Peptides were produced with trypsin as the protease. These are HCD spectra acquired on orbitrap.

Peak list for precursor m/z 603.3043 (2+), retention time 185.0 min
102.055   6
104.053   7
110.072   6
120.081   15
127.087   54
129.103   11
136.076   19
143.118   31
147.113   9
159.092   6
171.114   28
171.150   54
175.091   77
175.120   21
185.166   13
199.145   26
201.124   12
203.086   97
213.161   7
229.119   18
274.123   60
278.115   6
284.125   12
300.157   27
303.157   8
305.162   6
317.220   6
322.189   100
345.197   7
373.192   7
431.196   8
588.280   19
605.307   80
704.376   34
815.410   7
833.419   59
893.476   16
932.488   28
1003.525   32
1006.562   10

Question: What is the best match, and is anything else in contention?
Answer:
- AMAVEVPADFR	99%

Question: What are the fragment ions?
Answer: 102.055 [Imm-E], 104.053 [Imm-M], 120.081 [Imm-F], 143.118 [internal AV-CO], 171.114 [internal AV], 175.091 [a2], 175.120 [y1], 201.124 [internal VE-CO], 203.086 [b2], 229.119 [internal VE], 274.123 [b3], 284.125 [internal PAD], 300.157 [internal AVE], 303.157 [y5 2+], 305.162 [y2-NH3], 322.189 [y2], 345.197 [a4], 373.192 [b4], 431.196 [internal MAVE], 588.280 [y5-NH3], 605.307 [y5], 704.376 [y6], 815.410 [y7-H2O], 833.419 [y7], 932.488 [y8], 1003.525 [y9]

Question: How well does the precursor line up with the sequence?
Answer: The expected m/z is 603.3028, making the error +2.5 ppm.

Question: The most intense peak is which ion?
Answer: Peak m/z 322.189 -> y2: the last 2 residues (FR), charge 1+.

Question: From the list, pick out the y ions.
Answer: y1, y2, y5, y6, y7, y8 and y9.